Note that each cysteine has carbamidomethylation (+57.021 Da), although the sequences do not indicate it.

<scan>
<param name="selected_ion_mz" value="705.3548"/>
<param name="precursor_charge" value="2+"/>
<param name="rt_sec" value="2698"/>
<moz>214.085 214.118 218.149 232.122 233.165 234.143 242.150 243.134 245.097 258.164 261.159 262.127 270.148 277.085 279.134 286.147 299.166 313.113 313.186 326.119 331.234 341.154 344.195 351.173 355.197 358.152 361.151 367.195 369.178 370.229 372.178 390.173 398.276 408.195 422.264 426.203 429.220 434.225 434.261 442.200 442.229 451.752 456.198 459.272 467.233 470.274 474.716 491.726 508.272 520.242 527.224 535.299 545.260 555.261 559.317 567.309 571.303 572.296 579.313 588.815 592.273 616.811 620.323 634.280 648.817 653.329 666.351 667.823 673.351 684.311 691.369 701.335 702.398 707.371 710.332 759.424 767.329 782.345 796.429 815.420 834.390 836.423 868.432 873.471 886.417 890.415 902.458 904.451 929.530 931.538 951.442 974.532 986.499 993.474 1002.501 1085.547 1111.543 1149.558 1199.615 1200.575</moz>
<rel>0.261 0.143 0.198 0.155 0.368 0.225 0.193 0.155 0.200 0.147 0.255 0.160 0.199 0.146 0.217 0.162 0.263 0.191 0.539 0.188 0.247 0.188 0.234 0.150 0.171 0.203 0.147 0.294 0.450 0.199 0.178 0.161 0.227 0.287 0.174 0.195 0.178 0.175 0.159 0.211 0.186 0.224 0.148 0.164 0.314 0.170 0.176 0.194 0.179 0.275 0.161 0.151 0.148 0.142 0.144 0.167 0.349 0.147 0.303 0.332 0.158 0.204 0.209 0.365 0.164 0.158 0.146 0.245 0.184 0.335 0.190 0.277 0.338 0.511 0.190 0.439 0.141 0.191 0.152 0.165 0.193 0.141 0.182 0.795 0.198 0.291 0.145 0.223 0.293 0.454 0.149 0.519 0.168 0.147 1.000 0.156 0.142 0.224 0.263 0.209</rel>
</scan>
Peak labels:
y9 1002.501
y8 873.471
y7 759.424
a2 233.165
y5-H2O 571.303
y6 702.398
b3 408.195
b2 261.159
y3 331.234
b3-CH4SO 344.195
y10 1149.558
y11-CH4SO²⁺ 616.811
y2 218.149
parent-CH4SO²⁺ 673.351
int IEE 372.178
y11²⁺ 648.817
y10-CH4SO 1085.547
y5-NH3 572.296
Candidates:
- LFM[Oxidation]ENGIEELAK - very high, 99%
Elemental formula: C62H100N14O21S | Calculated monoisotopic mass: 1408.6908 Da | Mass error: +3.0 ppm | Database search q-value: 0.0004 | Order not shown by the fragments: I7-E9, A11-K12

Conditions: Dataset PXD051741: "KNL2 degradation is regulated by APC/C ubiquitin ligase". Derived from Arabidopsis thaliana. The sample: extract: IgG bead affinity purification, in-gel tryptic digest. Protease: trypsin. Recorded on maXis.